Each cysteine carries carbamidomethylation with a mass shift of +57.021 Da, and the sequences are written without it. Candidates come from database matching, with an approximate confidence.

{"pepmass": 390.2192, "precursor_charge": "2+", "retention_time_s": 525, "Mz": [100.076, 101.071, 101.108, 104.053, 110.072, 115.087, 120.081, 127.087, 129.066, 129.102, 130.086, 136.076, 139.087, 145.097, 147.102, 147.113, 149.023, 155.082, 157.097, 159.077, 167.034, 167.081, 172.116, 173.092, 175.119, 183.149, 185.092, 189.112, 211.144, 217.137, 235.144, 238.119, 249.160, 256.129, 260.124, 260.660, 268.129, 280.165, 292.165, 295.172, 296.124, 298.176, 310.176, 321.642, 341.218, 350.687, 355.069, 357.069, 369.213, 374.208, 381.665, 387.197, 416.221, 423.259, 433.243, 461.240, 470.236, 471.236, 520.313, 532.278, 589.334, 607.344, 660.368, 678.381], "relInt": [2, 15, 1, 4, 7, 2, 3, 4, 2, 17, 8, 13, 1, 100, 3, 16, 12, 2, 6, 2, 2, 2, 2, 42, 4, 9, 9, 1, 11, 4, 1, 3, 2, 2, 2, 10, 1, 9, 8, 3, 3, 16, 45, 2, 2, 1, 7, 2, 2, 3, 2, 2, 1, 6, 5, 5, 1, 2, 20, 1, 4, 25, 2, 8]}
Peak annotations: 147.11 = y1, 310.18 = y2, 423.26 = y3, 520.31 = y4, 260.66 = y4 2+, 607.34 = y5, 678.38 = y6, 173.09 = b2, 260.12 = b3, 129.10 = y1-H2O, 130.09 = y1-NH3, 292.17 = y2-H2O, 589.33 = y5-H2O, 295.17 = y5-H2O 2+, 660.37 = y6-H2O, 155.08 = b2-H2O, 145.10 = a2, 157.10 = int. SP-CO, 159.08 = int. AS, 167.08 = int. SP-H2O, 183.15 = int. PI-CO, 185.09 = int. SP, 211.14 = int. PI, 238.12 = int. ASP-H2O, 256.13 = int. ASP, 280.17 = int. SPI-H2O, 298.18 = int. SPI, 369.21 = int. ASPI, 374.21 = int. PIY, 461.24 = int. SPIY, 101.11 = imm(K), 136.08 = imm(Y)
Peptide: TASPIYK, probability 99%
Modifications: none
Calculated monoisotopic mass: 778.4225 Da
Intensity explained: 80%
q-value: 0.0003
Measured neutral mass: 778.424 Da
Residues the ladder does not order: none

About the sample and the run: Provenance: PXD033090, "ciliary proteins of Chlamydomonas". The sample under study is from Chlamydomonas reinhardtii. Conditions of this sample: strain: 21gr (CC-1690, mt+); genotype: wild type; material: cilia. Proteins were cut into peptides with trypsin. Tandem mass spectra were obtained on Q Exactive HF by means of HCD fragmentation.